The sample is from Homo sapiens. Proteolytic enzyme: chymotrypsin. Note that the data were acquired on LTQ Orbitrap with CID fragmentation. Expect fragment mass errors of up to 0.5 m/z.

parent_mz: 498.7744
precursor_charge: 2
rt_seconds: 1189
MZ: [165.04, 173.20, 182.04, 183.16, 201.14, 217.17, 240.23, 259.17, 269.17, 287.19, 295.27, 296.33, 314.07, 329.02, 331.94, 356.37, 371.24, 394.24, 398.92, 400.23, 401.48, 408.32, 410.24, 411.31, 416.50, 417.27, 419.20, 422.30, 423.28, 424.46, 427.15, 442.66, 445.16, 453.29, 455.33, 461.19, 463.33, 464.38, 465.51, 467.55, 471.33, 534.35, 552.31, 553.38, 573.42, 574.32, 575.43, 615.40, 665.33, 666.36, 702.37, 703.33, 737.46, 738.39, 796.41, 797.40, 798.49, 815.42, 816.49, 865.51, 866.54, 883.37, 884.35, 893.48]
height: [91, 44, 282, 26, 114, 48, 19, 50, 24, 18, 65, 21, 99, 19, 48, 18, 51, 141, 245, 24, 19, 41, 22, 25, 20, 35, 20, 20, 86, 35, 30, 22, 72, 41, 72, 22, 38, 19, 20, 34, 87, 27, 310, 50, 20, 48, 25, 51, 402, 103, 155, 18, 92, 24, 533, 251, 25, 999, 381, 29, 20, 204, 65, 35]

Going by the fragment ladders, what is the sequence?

The uncharged mass of the precursor at m/z 498.7744 (2+) is 995.534 Da.

y ions, from the C-terminus, starting at water plus a proton (19.018):
y1 182.04: +163.02 = Y
y2 295.27: +113.23 = L/I
y3 423.28: +128.01 = K/Q
y4 552.31: +129.03 = E
y5 665.33: +113.02 = L/I
y6 796.41: +131.08 = M
y7 883.37: +86.96 = S
From the final y ion to the full peptide (MH+): 113.17 = L/I

The b ions, taken from the N-terminus, build up from a proton (1.007):
b2 201.14: +200.13 = possibly A + E, or L/I + S, or T + V
b4 445.16: +244.02 = possibly D + E, or F + P, or L/I + M, or M(+15.99) + P
b5 574.32: +129.16 = E
b6 702.37: +128.05 = K/Q
b7 815.42: +113.05 = L/I
Taking water and the last b ion from MH+ leaves 163.11 = Y

So the match is ISMLEKIY, and its mass works out to 995.536 Da. The steps do not tell L from I or K from Q, so the letters chosen there are not shown by the ladders.

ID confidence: 0.99
Labelled peaks:
m/z 815.42: b7
m/z 796.41: y6
m/z 665.33: y5
m/z 816.49: b7 M+1
m/z 552.31: y4
m/z 182.04: y1
m/z 398.92: y6²⁺
m/z 883.37: y7
m/z 702.37: b6
m/z 201.14: b2
m/z 666.36: y5 M+1
m/z 314.07: b3-H2O
m/z 165.04: y1-NH3
m/z 423.28: y3
m/z 445.16: b4
m/z 884.35: y7 M+1
m/z 295.27: y2
m/z 553.38: y4 M+1
m/z 574.32: b5
m/z 173.20: a2
m/z 417.27: a4
m/z 427.15: b4-H2O
m/z 865.51: y7-H2O
m/z 534.35: y4-H2O
m/z 866.54: y7-H2O M+1
m/z 703.33: b6 M+1